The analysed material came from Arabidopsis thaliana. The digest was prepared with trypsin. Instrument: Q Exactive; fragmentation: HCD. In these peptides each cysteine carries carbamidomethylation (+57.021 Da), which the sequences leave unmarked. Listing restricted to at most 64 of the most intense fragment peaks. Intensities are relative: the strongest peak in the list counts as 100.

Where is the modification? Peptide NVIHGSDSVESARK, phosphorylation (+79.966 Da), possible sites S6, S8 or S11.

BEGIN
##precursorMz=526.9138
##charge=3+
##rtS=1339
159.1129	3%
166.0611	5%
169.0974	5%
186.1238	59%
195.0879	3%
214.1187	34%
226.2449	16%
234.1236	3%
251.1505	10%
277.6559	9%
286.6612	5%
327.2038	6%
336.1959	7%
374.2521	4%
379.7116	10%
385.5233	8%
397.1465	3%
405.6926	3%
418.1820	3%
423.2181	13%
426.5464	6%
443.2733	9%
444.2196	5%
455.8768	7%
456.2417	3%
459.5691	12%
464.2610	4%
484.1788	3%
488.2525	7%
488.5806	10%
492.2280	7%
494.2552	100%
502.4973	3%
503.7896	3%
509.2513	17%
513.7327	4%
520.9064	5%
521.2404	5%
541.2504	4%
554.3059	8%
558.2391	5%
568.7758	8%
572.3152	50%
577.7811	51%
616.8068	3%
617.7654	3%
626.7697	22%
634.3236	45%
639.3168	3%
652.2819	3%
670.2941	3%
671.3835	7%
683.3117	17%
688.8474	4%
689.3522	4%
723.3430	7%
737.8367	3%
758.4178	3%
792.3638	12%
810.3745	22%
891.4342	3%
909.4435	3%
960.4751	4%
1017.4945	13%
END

A modification at S11 accounts for b8^2+ at 405.6926, y4 at 541.2504 and b8 at 810.3745, whereas one at S8 does not. On the basis of y4 at 541.2504, b7 at 723.3430 and b8 at 810.3745, the site that fits is S11, not S6. Position of the modification: S11. Written out: NVIHGSDSVES(ph)ARK.

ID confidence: 0.99
Ion assignments:
374.2521  y3
541.2504  y4
670.2941  y5
558.2391  y10^2+
626.7697  y11^2+
418.1820  y11^3+
683.3117  y12^2+
455.8768  y12^3+
214.1187  b2
327.2038  b3
464.2610  b4
723.3430  b7
810.3745  b8
405.6926  b8^2+
909.4435  b9
443.2733  y4-98
572.3152  y5-98
652.2819  y5-18
286.6612  y5-98^2+
671.3835  y6-98
336.1959  y6-98^2+
758.4178  y7-98
379.7116  y7-98^2+
960.4751  y9-98
1017.4945  y10-98
509.2513  y10-98^2+
577.7811  y11-98^2+
617.7654  y11-18^2+
634.3236  y12-98^2+
792.3638  b8-18
891.4342  b9-18
186.1238  a2
494.2552  prec-98^3+
520.9064  prec-18^3+
521.2404  prec-17^3+
195.0879  int(HG)
251.1505  int(IH)
397.1465  int(HGSD)